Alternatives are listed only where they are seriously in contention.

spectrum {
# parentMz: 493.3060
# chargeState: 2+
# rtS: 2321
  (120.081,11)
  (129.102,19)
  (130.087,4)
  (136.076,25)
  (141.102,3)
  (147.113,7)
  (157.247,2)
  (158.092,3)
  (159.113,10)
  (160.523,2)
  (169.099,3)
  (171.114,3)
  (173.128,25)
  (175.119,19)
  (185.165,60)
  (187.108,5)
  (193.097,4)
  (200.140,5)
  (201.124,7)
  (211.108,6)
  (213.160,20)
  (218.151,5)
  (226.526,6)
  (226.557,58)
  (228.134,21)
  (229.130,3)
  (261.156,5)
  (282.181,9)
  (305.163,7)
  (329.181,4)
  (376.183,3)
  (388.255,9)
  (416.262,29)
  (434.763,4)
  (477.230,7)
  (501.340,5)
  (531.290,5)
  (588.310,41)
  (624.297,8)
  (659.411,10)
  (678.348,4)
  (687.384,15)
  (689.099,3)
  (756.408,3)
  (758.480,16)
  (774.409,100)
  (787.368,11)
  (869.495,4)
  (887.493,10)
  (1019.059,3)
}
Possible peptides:
* VQVSAIGIAK - confident
Modified residues: none | Formula: C44H80N12O13 | Bond coverage: 6 of 9 | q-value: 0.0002
Interpreted peaks: 129.102 (y1-H2O), 130.087 (y1-NH3), 147.113 (y1), 200.140 (a2), 201.124 (y2-NH3), 211.108 (b2-NH3), 218.151 (y2), 228.134 (b2), 388.255 (y4), 434.763 (y9-H2O²⁺), 501.340 (y5), 659.411 (y7), 758.480 (y8)
Probably co-isolated: VLSVGDGIAR/2 at m/z 493.78, with 175.119 (y1), 213.160 (b2), 416.262 (y4), 531.290 (y5), 588.310 (y6), 774.409 (y8), 887.493 (y9)

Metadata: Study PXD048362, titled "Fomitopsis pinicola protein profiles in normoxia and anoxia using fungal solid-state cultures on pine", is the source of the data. Species sampled: Fomitopsis pinicola. The protease here was trypsin. Run on Orbitrap Exploris 480.